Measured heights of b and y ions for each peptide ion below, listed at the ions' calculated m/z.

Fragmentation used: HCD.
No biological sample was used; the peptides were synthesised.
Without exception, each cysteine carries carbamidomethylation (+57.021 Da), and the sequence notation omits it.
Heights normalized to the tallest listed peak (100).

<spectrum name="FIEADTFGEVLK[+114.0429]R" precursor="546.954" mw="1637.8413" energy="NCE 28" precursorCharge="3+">
<mz_array>175.1190 261.1598 265.6741 315.2083 379.7296 390.2024 408.2403 417.2568 461.2395 481.7745 530.3409 532.2984 576.2664 589.8118 625.3304 629.4093 677.3141 689.8517 746.3937 758.4519 815.4734 824.3825 881.4039 962.5418 1010.4465 1063.5895 1109.5150 1178.6165 1249.6536</mz_array>
<intensity_array>18 41 4 12 3 9 9 35 4 9 78 7 6 12 18 55 22 76 16 26 100 4 7 30 10 10 1 6 2</intensity_array>
<ion>"y1" "b2" "y3²⁺" "y4²⁺" "y5²⁺" "b3" "y6²⁺" "y2" "b4" "y7²⁺" "y3" "y8²⁺" "b5" "y9²⁺" "y10²⁺" "y4" "b6" "y11²⁺" "y12²⁺" "y5" "y6" "b7" "b8" "y7" "b9" "y8" "b10" "y9" "y10"</ion>
</spectrum>

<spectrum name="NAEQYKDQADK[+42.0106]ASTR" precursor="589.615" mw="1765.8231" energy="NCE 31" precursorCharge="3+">
<mz_array>175.1190 186.0873 276.1666 302.6743 315.1299 360.1878 363.1987 395.7063 434.2358 443.1885 517.2491 581.2966 604.3413 606.2518 662.8282 719.3682 726.8575 790.4053 791.3788 796.8630 826.8973 849.3737 918.4639 977.4323 1033.4908 1048.4694 1161.5858 1163.4963 1324.6492</mz_array>
<intensity_array>9 56 12 6 30 6 49 3 65 5 2 46 55 3 72 70 33 40 100 2 23 8 35 6 64 2 17 7 7</intensity_array>
<ion>"y1" "b2" "y2" "y5²⁺" "b3" "y6²⁺" "y3" "y7²⁺" "y4" "b4" "y9²⁺" "y10²⁺" "y5" "b5" "y11²⁺" "y6" "y12²⁺" "y7" "y13²⁺" "b14²⁺" "y14²⁺" "b7" "y8" "b8" "y9" "b9" "y10" "b10" "y11"</ion>
</spectrum>

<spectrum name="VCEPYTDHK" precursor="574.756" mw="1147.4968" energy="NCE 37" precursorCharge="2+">
<mz_array>147.1128 260.1064 284.1717 380.6848 389.1489 399.1987 500.2463 525.2215 663.3097 760.3624 889.4050 1049.4357</mz_array>
<intensity_array>8 47 64 7 6 13 20 1 13 100 13 10</intensity_array>
<ion>"y1" "b2" "y2" "y6²⁺" "b3" "y3" "y4" "y8²⁺" "y5" "y6" "y7" "y8"</ion>
</spectrum>

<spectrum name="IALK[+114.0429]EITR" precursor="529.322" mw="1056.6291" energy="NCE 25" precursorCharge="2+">
<mz_array>175.1190 185.1284 276.1666 298.2125 380.7192 389.2507 437.2613 472.7798 518.2933 540.3504 669.3930 760.4312 782.4771 873.5153 883.5247 944.5524</mz_array>
<intensity_array>11 39 15 9 8 9 100 48 33 12 6 44 8 56 6 26</intensity_array>
<ion>"y1" "b2" "y2" "b3" "y5²⁺" "y3" "y6²⁺" "y7²⁺" "y4" "b4" "b5" "y5" "b6" "y6" "b7" "y7"</ion>
</spectrum>

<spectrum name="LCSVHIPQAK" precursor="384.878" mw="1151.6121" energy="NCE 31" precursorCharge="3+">
<mz_array>147.1128 218.1499 222.1343 274.1220 299.1443 346.2085 347.2057 361.1540 396.7400 440.2560 443.2613 460.2224 520.2713 556.3453 597.2814 693.4042 792.4727</mz_array>
<intensity_array>13 19 4 8 9 5 30 3 5 7 100 2 24 21 35 13 4</intensity_array>
<ion>"y1" "y2" "y4²⁺" "b2" "b5²⁺" "y3" "y6²⁺" "b3" "y7²⁺" "y8²⁺" "y4" "b4" "y9²⁺" "y5" "b5" "y6" "y7"</ion>
</spectrum>

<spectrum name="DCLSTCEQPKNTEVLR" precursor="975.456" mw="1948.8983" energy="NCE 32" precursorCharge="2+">
<mz_array>175.1190 276.0649 288.2030 387.2714 389.1489 476.1810 478.7798 516.3140 617.3617 687.3457 731.4046 737.8696 781.3856 837.9276 859.4996 917.9429 956.5524 1084.6110 1213.6536 1373.6842 1474.7318 1561.7639 1674.8479</mz_array>
<intensity_array>11 42 6 8 13 6 2 4 8 13 14 14 23 13 4 15 100 25 17 27 18 24 2</intensity_array>
<ion>"y1" "b2" "y2" "y3" "b3" "b4" "y8²⁺" "y4" "y5" "y11²⁺" "y6" "y12²⁺" "y13²⁺" "y14²⁺" "y7" "y15²⁺" "y8" "y9" "y10" "y11" "y12" "y13" "y14"</ion>
</spectrum>

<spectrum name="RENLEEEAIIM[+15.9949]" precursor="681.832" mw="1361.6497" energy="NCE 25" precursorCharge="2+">
<mz_array>166.0532 279.1373 392.2214 450.7065 463.2585 486.2251 513.2780 542.7671 592.3011 599.3091 642.3206 771.3632 900.4058 971.4429 1084.5270 1197.6110</mz_array>
<intensity_array>65 100 9 10 3 27 2 12 1 3 5 5 11 41 98 40</intensity_array>
<ion>"y1" "y2" "y3" "b7²⁺" "y4" "b8²⁺" "b4" "b9²⁺" "y5" "b10²⁺" "b5" "b6" "b7" "b8" "b9" "b10"</ion>
</spectrum>

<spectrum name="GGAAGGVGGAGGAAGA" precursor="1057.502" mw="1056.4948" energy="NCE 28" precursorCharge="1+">
<mz_array>186.0873 218.1135 257.1244 289.1506 314.1459 346.1721 371.1674 403.1936 470.2358 474.2307 527.2573 531.2521 584.2787 588.2736 655.3158 687.3420 712.3373 744.3635 769.3588 801.3849 840.3959 872.4221 911.4330 943.4592 968.4544</mz_array>
<intensity_array>2 2 11 3 15 4 39 13 35 13 17 30 28 100 66 17 22 18 22 29 49 12 54 4 14</intensity_array>
<ion>"b3" "y3" "b4" "y4" "b5" "y5" "b6" "y6" "b7" "y7" "b8" "y8" "b9" "y9" "b10" "y10" "b11" "y11" "b12" "y12" "b13" "y13" "b14" "y14" "b15"</ion>
</spectrum>

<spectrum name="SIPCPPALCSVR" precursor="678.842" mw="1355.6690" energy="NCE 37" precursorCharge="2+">
<mz_array>175.1190 201.1234 361.2194 401.7156 450.2420 521.2501 530.2573 634.3341 705.3712 802.4240 899.4767 1059.5074 1156.5602</mz_array>
<intensity_array>6 3 2 21 59 6 2 6 8 35 100 6 17</intensity_array>
<ion>"y1" "b2" "y3" "y7²⁺" "y8²⁺" "y4" "y9²⁺" "y5" "y6" "y7" "y8" "y9" "y10"</ion>
</spectrum>

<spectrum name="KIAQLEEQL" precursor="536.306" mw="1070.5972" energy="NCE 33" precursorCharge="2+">
<mz_array>132.1019 221.1446 242.1863 260.1605 277.6867 313.2234 342.2080 389.2031 406.7292 441.2820 518.2457 554.3661 631.3297 683.4086 812.4512 940.5098</mz_array>
<intensity_array>89 3 14 25 3 22 10 11 6 43 1 82 3 100 82 39</intensity_array>
<ion>"y1" "b4²⁺" "b2" "y2" "b5²⁺" "b3" "b6²⁺" "y3" "b7²⁺" "b4" "y4" "b5" "y5" "b6" "b7" "b8"</ion>
</spectrum>